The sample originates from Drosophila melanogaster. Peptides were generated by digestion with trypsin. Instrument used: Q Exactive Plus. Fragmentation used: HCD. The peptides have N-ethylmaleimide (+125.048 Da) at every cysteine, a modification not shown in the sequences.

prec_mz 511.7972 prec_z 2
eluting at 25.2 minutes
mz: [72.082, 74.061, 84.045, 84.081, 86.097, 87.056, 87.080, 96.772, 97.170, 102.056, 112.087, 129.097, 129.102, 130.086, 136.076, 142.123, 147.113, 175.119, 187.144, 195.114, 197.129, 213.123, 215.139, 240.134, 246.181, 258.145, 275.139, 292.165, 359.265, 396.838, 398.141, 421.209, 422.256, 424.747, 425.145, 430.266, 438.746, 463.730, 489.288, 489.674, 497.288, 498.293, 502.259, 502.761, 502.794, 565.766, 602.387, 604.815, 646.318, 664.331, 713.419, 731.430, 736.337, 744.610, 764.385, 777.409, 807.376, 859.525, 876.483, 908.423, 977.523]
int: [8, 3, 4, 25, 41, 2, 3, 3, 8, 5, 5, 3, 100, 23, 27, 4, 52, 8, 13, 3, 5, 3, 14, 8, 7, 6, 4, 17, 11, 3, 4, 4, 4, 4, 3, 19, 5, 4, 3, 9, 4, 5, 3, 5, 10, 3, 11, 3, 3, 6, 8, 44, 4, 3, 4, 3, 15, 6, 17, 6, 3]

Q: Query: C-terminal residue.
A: Lysine [K].

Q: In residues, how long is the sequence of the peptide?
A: It contains 8 residues.

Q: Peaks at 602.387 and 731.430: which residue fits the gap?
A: The two peaks differ by 129.043; this matches glutamate (E), residue mass 129.043.

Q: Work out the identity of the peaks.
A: 147.113 [y1 +K], 246.181 [y2 +V], 359.265 [y3 +L], 602.387 [y5 +KD], 731.430 [y6 +E], 859.525 [y7 +K], 430.266 [y7++], 292.165 [b2 +YK], 421.209 [b3 +E], 664.331 [b5 +KD], 777.409 [b6 +L], 876.483 [b7 +V], 438.746 [b7++], 129.102 [y1-H2O], 130.086 [y1-NH3], 713.419 [y6-H2O], 275.139 [b2-NH3], 646.318 [b5-H2O], 502.794 [prec-H2O++], 240.134 [internal KE-H2O], 258.145 [internal KE], 72.082 [imm(V)], 84.045 [imm(E-H2O)], 84.081 [imm(K-NH3)], 86.097 [imm(L/I)], 102.056 [imm(E)], 136.076 [imm(Y)]

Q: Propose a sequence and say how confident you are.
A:
  YKEKDLVK (99%)

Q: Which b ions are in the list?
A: b2, b3, b5, b6 and b7.